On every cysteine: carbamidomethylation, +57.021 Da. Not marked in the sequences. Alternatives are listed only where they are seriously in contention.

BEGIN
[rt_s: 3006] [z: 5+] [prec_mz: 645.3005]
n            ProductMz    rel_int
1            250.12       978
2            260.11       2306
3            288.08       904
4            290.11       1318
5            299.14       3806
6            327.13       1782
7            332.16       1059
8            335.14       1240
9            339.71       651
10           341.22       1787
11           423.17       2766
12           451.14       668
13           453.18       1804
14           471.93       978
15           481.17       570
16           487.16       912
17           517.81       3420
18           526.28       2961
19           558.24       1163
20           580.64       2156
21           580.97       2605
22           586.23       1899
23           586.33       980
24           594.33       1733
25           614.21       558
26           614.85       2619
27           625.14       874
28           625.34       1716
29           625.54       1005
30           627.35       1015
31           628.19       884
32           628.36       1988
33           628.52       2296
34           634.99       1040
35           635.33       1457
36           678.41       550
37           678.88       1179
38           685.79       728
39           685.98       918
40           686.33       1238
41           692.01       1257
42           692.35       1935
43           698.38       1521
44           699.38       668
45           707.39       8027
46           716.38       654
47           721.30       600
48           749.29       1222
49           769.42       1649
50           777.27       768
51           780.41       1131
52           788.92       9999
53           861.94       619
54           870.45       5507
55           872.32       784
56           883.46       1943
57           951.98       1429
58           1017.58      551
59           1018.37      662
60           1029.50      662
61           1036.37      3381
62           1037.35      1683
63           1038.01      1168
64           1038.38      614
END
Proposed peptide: VCYYYDGDIGNYYYGQGHPMKPHRIR - 99%
Modified residues: only the fixed ones
Formula: C146H204N40O40S2
Share of listed intensity explained: 68%
Source protein: Histone deacetylase 2 (HDAC2, Q92769)
Order not fixed by the main ion series: V1-C2, D6-D8, G10-N11, P19-K21, P22-R26
Peak labels: 678.41 y5 | 339.71 y5^2 | 517.81 y8^2 | 586.33 y9^2 | 614.85 y10^2 | 678.88 y11^2 | 707.39 y12^2 | 471.93 y12^3 | 788.92 y13^2 | 526.28 y13^3 | 870.45 y14^2 | 580.64 y14^3 | 951.98 y15^2 | 634.99 y15^3 | 692.01 y17^3 | 260.11 b2 | 423.17 b3 | 586.23 b4 | 749.29 b5 | 1036.37 b8 | 1017.58 y8-17 | 780.41 y13-17^2 | 861.94 y14-17^2 | 1018.37 b8-18 | 558.24 a4 | 721.30 a5 | 288.08 int. DGD | 299.14 int. YY-28 | 327.13 int. YY | 335.14 int. GNY | 451.14 int. YDGD | 487.16 int. CYY | 580.97 y14^3+i | 635.33 y15^3+i | 692.35 y17^3+i

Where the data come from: Species of origin: Homo sapiens. Sample details: strain: U2OS; treatment: hydroxyurea; time: 24 h; extract: His10-SUMO-2 conjugate purification (denaturing). Peptides were produced with trypsin as the protease. Fragment ions were generated by HCD.